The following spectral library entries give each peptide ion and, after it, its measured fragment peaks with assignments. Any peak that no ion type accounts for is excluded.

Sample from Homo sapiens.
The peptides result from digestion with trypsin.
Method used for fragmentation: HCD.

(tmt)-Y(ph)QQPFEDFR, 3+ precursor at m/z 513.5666
101.071 : 9 imm(Q); 120.081 : 33 imm(F); 158.092 : 9 y1-NH3;
175.119 : 23 y1; 216.042 : 5 imm(Y(ph)); 217.133 : 27 int(PF-CO);
230.170 : 31 intact tag; 245.129 : 7 int(PF); 277.117 : 5 int(FE);
305.160 : 8 y2-NH3; 322.187 : 100 y2; 437.213 : 8 y3;
445.205 : 9 a1; 473.200 : 52 b1; 489.197 : 4 int(PFED);
548.244 : 7 y4-H2O; 566.256 : 22 y4; 573.263 : 5 a2;
584.231 : 9 b2-NH3; 601.258 : 31 b2; 701.323 : 9 a3;
712.289 : 6 b3-NH3; 713.328 : 26 y5; 729.317 : 34 b3;
810.378 : 25 y6
How sure: 99%

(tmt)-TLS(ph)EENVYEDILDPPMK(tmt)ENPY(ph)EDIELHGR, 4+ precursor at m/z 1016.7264
110.071 : 4 imm(H); 136.076 : 67 imm(Y); 175.119 : 7 y1;
201.123 : 11 int(DI-CO); 229.118 : 7 int(DI); 230.170 : 14 intact tag;
232.140 : 13 y2; 245.076 : 10 int(ED); 265.118 : 8 int(YE-CO);
293.113 : 22 int(YE); 331.218 : 6 b1; 342.201 : 5 int(DIL);
369.199 : 12 y3; 408.139 : 41 int(YED); 444.301 : 7 b2;
482.283 : 15 y4; 513.323 : 9 b3-H3PO4; 611.324 : 7 y5;
642.365 : 12 b4-H3PO4; 654.784 : 12 y10^2+; 683.410 : 7 int(PPMK(tmt));
724.409 : 23 y6; 745.355 : 22 y16^3+; 771.408 : 13 b5-H3PO4;
812.454 : 10 int(PPMK(tmt)E); 839.435 : 6 y7; 869.386 : 12 b5;
885.450 : 30 b6-H3PO4; 926.497 : 18 int(PPMK(tmt)EN); 968.476 : 6 y8;
983.427 : 38 b6; 984.517 : 31 b7-H3PO4; 1054.498 : 5 a7;
1082.495 : 44 b7; 1109.022 : 16 y16-NH3^2+; 1117.528 : 61 y16^2+;
1118.029 : 100 y16^2+ 13C; 1147.580 : 5 b8-H3PO4; 1148.583 : 5 b8-H3PO4 13C;
1308.562 : 16 y10; 1391.648 : 9 b10-H3PO4; 1422.601 : 4 y11;
1489.627 : 6 b10
How sure: 99%

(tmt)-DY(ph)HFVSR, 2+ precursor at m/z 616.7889
110.072 : 21 imm(H); 112.087 : 25 imm(R-NH3); 120.081 : 49 imm(F);
136.076 : 15 imm(Y); 158.092 : 20 y1-NH3; 175.119 : 100 y1;
230.170 : 65 intact tag; 244.140 : 12 y2-H2O; 245.125 : 20 y2-NH3;
262.151 : 58 y2; 345.197 : 42 b1; 361.219 : 19 y3;
436.681 : 60 b4^2+; 508.288 : 14 y4; 567.798 : 47 parent-H3PO4^2+;
588.227 : 19 b2; 607.782 : 45 parent-H2O^2+; 645.349 : 13 y5;
697.291 : 32 a3; 725.286 : 77 b3; 844.359 : 36 a4;
872.353 : 42 b4; 888.374 : 49 y6; 971.424 : 18 b5;
1040.444 : 15 b6-H2O
How sure: 99%

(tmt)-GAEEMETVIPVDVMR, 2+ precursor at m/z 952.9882
175.119 : 27 y1; 230.170 : 80 intact tag; 358.229 : 14 b2;
405.228 : 100 y3; 411.223 : 14 int(PVDV); 616.315 : 16 b4;
716.375 : 44 y6; 876.394 : 18 b6; 977.445 : 60 b7;
1076.512 : 21 b8; 1189.595 : 46 b9
How sure: 99%

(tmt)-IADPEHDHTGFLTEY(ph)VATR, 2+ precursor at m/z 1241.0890
110.071 : 7 imm(H); 158.092 : 2 y1-NH3; 175.119 : 12 y1;
230.170 : 27 intact tag; 253.093 : 4 int(HD); 276.166 : 4 y2;
315.259 : 11 a1; 343.254 : 15 b1; 347.203 : 3 y3;
386.296 : 2 a2; 414.291 : 12 b2; 446.271 : 3 y4;
474.127 : 2 int(TEY(ph)); 479.188 : 3 int(DPEH); 529.318 : 100 b3;
689.300 : 4 y5; 727.419 : 4 a5; 755.412 : 6 b5;
892.469 : 2 b6; 919.385 : 5 y7; 1007.500 : 9 b7;
1032.476 : 3 y8; 1144.554 : 2 b8; 1232.581 : 3 parent-NH3^2+;
1236.562 : 4 y10; 1337.609 : 2 y11; 1338.617 : 3 y11 13C;
1456.659 : 2 y12-H2O; 1457.660 : 2 y12-H2O 13C; 1474.670 : 4 y12;
1475.676 : 5 y12 13C
How sure: 99%

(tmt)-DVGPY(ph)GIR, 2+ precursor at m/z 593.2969
112.087 : 13 imm(R-NH3); 158.092 : 21 y1-NH3; 175.119 : 100 y1;
230.170 : 34 intact tag; 288.202 : 9 y2; 328.198 : 11 y3-NH3;
345.197 : 92 b1; 398.111 : 12 int(GPY(ph)); 416.271 : 24 a2;
444.265 : 45 b2; 501.287 : 58 b3; 544.308 : 46 parent-H3PO4^2+;
584.291 : 26 parent-H2O^2+; 685.306 : 15 y5; 725.301 : 8 y6-NH3;
742.328 : 50 y6; 841.398 : 81 y7; 898.390 : 42 b6
How sure: 99%